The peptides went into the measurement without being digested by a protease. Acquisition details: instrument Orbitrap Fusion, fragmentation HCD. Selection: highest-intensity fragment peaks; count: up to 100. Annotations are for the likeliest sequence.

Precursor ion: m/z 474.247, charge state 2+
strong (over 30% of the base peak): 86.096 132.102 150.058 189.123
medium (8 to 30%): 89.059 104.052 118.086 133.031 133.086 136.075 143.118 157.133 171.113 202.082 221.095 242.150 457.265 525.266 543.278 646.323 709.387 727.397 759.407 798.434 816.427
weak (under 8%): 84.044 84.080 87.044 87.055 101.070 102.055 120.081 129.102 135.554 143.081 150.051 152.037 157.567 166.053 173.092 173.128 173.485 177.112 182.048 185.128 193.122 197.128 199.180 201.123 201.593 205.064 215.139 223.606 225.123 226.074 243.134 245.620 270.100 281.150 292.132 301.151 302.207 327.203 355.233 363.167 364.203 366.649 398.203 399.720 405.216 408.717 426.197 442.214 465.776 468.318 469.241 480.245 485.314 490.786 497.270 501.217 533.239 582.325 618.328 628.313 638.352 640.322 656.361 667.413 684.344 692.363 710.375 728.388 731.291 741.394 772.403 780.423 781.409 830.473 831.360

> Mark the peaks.
y1 150.058, y2 221.095, y3 292.132, y4 405.216, y6 618.328, b2 243.134, b5 543.278, b6 656.361, b7 727.397, b8 798.434, b2-H2O 225.123, b4-H2O 426.197, b5-H2O 525.266, b6-H2O 638.352, b7-H2O 709.387, b7-NH3 710.375, b8-H2O 780.423, b8-NH3 781.409, a1 102.055, a2 215.139, int SNV 301.151, int NVL 327.203, int VLAA 355.233, immonium E-H2O 84.044, immonium L/I 86.096, immonium N 87.055, immonium M 104.052

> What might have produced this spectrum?
ELSNVLAAM
Match probability: 99%
Alternative assignments: none

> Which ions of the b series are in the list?
b2, b5, b6, b7 and b8.